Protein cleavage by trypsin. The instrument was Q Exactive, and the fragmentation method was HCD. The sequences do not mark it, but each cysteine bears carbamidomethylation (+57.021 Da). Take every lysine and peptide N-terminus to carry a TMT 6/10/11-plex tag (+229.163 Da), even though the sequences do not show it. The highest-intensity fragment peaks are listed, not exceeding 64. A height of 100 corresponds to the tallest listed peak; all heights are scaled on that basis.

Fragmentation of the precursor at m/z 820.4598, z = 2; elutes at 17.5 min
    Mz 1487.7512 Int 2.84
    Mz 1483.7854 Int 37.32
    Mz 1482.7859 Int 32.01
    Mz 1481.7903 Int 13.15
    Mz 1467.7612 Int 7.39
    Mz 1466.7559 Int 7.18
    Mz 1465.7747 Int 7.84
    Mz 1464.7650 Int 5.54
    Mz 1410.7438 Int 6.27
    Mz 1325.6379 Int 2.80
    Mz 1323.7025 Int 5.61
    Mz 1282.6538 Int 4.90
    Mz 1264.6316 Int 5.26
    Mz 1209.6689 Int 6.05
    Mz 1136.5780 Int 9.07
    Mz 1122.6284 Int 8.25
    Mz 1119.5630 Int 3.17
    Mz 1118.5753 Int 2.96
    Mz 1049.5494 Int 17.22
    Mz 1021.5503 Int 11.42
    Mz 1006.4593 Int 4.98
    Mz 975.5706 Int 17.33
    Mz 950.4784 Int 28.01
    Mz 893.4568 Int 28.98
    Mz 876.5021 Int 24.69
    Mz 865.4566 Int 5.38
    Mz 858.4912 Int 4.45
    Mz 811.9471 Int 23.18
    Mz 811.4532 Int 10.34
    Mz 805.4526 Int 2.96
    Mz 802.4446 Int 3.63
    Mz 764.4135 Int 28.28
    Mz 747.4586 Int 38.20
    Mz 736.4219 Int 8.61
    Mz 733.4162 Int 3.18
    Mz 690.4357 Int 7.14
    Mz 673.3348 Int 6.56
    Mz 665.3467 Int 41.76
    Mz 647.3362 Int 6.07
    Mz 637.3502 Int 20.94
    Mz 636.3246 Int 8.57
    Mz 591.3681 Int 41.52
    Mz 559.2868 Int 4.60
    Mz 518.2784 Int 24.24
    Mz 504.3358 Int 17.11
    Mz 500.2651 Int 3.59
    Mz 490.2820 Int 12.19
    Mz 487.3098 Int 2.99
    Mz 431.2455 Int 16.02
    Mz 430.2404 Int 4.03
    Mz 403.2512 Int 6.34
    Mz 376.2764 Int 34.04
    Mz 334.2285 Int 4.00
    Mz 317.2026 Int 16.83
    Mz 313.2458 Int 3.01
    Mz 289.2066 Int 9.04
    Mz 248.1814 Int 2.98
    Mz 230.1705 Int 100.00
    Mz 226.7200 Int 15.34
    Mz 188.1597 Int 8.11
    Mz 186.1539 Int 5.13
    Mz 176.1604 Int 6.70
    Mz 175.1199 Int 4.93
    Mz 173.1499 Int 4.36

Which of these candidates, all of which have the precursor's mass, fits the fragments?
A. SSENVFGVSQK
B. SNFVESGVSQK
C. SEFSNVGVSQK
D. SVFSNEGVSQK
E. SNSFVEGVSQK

E, i.e. SNSFVEGVSQK.

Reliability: strong, 90%
Fragment matches: 230.1705 -> whole tag; 665.3467 -> b4; 591.3681 -> y3; 747.4586 -> y5; 376.2764 -> y1; 893.4568 -> b6; 764.4135 -> b5; 950.4784 -> b7; 876.5021 -> y6; 518.2784 -> b3; 811.9471 -> prec-NH3++; 637.3502 -> a4; 975.5706 -> y7; 1049.5494 -> b8; 504.3358 -> y2; 317.2026 -> b1; 431.2455 -> b2; 490.2820 -> a3; 1021.5503 -> a8; 811.4532 -> prec-H2O++; 1136.5780 -> b9; 289.2066 -> a1; 736.4219 -> a5; 1122.6284 -> y8; 690.4357 -> y4; 403.2512 -> a2; 647.3362 -> b4-H2O; 1209.6689 -> y9; 1323.7025 -> y10; 865.4566 -> a6; 1264.6316 -> b10; 858.4912 -> y6-H2O; 430.2404 -> y6-NH3++; 500.2651 -> b3-H2O; 1119.5630 -> b9-NH3; 487.3098 -> y2-NH3; 1118.5753 -> b9-H2O